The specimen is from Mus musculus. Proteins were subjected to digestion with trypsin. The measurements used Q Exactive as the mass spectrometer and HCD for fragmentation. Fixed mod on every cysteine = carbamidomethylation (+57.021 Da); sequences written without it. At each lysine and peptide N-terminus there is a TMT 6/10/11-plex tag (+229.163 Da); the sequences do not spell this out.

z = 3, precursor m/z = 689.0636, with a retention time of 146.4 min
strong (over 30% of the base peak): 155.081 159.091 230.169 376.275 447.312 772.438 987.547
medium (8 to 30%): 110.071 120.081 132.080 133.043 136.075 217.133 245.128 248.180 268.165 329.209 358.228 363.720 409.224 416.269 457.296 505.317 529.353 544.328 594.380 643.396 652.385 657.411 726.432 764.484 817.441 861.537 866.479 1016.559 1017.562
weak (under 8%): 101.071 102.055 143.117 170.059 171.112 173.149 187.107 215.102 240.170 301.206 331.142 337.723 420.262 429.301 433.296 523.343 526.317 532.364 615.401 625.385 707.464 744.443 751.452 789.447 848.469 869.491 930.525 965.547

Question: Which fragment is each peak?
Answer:
imm Q 101.07
imm E 102.06
imm F 120.08
imm C(cam) 133.04
cleaved tag 230.17
int. CLG 331.14
y1 376.28
b2 416.27
y2 505.32
b3 529.35
y3 652.39
b4 657.41
y4 751.45
a5 789.45
b5 817.44
y5-H2O 848.47
y5 866.48
b6 930.53
y6 965.55
b7 987.55

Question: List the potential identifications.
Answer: SVLQCLGIVDVFEK (firm)

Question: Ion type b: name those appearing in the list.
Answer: b2, b3, b4, b5, b6 and b7.

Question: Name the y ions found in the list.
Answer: y1, y2, y3, y4, y5 and y6.

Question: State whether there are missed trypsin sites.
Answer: No missed sites.

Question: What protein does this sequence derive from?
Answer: R86 (Serpinb9b, Q9DAV6), residues 282 to 295.